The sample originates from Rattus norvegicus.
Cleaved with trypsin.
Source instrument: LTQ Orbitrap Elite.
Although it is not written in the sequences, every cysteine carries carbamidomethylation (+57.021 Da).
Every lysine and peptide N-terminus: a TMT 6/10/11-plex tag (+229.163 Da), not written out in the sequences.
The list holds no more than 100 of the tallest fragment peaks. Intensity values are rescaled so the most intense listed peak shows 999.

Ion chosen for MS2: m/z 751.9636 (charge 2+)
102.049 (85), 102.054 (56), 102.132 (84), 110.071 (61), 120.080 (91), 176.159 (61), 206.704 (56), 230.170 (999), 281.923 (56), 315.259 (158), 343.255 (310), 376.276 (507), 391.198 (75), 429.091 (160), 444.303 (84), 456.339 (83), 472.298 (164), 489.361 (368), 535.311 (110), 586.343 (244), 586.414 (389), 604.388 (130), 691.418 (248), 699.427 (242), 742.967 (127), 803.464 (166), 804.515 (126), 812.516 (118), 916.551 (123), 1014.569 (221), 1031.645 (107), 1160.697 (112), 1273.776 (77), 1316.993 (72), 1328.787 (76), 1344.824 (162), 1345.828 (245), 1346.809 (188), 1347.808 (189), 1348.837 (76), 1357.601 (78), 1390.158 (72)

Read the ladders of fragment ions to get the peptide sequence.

Precursor m/z 751.9636, charge 2+, neutral mass 1501.913 Da.

Reading the y ions from the C-terminus, with water plus a proton (19.018) as the start:
y1 376.276: +357.258 = K(+229.16)
y2 489.361: +113.085 = L/I
y3 604.388: +115.027 = D
y4 691.418: +87.030 = S
y5 804.515: +113.097 = L/I
y7 1031.645: +227.130 = a gap that could be A + R, or L/I + N, or Q + V
End of the y ladder to MH+: 471.27 = a gap that could be E + L/I, or N + Q, after taking off the terminal +229.16

b series read N-terminus first; origin at a proton (1.007):
b1 343.255: +342.248 = L/I with the terminal +229.16
b2 472.298: +129.043 = E
b3 586.343: +114.045 = N
b4 699.427: +113.084 = L/I
b5 812.516: +113.089 = L/I
b7 1014.569: +202.053 = a gap that could be D + S
Taking water and the last b ion from MH+ leaves 470.34 = a gap that could be K(+229.16) + L/I

The peptide comes out as LENIISDLK, calculated mass 1501.912 Da. Caveat: nothing in these steps tells L from I.

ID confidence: 99%
What each peak is: imm E 102.054; cleaved tag 230.170; a1 315.259; b1 343.255; y1 376.276; a2 444.303; b2 472.298; y2 489.361; b3 586.343; y3 604.388; y4 691.418; b4 699.427; precursor-H2O++ 742.967; y5 804.515; b5 812.516; b7 1014.569; y7 1031.645